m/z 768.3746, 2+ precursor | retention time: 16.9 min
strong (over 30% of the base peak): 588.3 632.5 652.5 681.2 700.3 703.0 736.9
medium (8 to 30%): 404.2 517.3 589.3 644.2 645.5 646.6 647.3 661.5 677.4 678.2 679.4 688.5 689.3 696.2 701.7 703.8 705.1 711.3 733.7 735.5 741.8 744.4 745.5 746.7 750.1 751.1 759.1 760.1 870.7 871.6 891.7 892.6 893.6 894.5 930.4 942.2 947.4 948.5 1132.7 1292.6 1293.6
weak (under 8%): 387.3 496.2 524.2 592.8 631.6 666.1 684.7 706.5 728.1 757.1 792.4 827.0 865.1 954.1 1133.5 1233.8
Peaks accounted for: 404.2 -> y3+, 517.3 -> y4+, 588.3 -> y5+, 744.4 -> y7+, 1292.6 -> y12+, 711.3 -> y13++, 644.2 -> b6+, 947.4 -> b9+, 930.4 -> b9-NH3+, 759.1 -> precursor-H2O++, 948.5 -> b9+ isotope
Interpretation: IEDGNDFGVAIQEK as its M+1 isotope - probable
Theoretical neutral mass: 1533.7311 Da | Intensity explained: 17% | Bonds covered: 7 of 13

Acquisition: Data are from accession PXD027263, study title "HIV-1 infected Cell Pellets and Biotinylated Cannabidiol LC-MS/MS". The sample derives from Homo sapiens. The study asks whether cannabidiol (CBD) acts on autophagy in HIV-1 infected myeloid cells. Lysates of HIV-1 infected U1 monocytes and PMA-differentiated U1 macrophages were pulled down with biotinylated CBD or D-biotin control on streptavidin beads, washed at low (TNE50) or high (TNE300) salt, and bound proteins were identified by LC-MS/MS. Experimental condition: strain: U1 (HIV-1 infected promonocytic cell line); material: cell lysate, PMA-differentiated monocyte-derived macrophages; treatment: biotinylated cannabidiol bait; extract: streptavidin pull-down, low salt wash (TNE50 + 0.1% NP40). enzyme=trypsin. The mass spectrometer used was Orbitrap Fusion, with CID as the fragmentation method. Fragment tolerance: 0.5 m/z.